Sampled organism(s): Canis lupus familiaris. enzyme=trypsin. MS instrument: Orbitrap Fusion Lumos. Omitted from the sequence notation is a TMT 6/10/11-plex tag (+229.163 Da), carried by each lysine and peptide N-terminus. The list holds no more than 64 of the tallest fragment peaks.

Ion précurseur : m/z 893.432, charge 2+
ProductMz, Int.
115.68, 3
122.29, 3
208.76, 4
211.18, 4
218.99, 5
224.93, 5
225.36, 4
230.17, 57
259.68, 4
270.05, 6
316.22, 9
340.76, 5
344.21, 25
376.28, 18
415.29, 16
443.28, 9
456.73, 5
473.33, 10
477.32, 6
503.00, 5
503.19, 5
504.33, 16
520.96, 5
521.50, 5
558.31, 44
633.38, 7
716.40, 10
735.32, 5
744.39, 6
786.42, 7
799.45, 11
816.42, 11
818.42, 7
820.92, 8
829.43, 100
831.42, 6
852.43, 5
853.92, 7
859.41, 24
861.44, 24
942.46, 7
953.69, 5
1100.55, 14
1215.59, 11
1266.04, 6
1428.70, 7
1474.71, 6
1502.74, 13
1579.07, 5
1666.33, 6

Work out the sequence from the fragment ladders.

The precursor at m/z 893.432, charge 2+, has a neutral mass of 1784.849 Da.

y series, read from the C-terminus, beginning at water plus a proton (19.018):
y1 376.28: +357.26 = K(+229.16)
y2 504.33: +128.05 = Q
y3 633.38: +129.05 = E
Subtract the last y ion from the whole peptide (MH+): 1152.48 = an unassigned stretch

b fragments, read from the N-terminus, starting with one proton (1.007):
b1 344.21: +343.20 = N with the terminal +229.16
b2 443.28: +99.07 = V
b3 558.31: +115.03 = D
b4 744.39: +186.08 = W
b5 859.41: +115.02 = D

b 859.41 plus y 633.38 differs from the neutral mass plus two protons by 294.07 = tentatively M(+15.99) + M(+15.99)

These singly charged ions give only part of the sequence: NVDWD<gap 294.07>EQK.

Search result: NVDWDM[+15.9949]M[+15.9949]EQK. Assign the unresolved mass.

Gap 294.07 -> M[+15.9949]M[+15.9949] (294.071)
The peptide's calculated mass is 1784.848 Da.

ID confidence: 99%
What each peak is:
230.17  tag ion
558.31  b3
344.21  b1
859.41  b5
861.44  p-CH4SO²⁺
376.28  y1
504.33  y2
415.29  a2
716.40  a4
316.22  a1
443.28  b2
633.38  y3
942.46  b6-CH4SO
744.39  b4
831.42  a5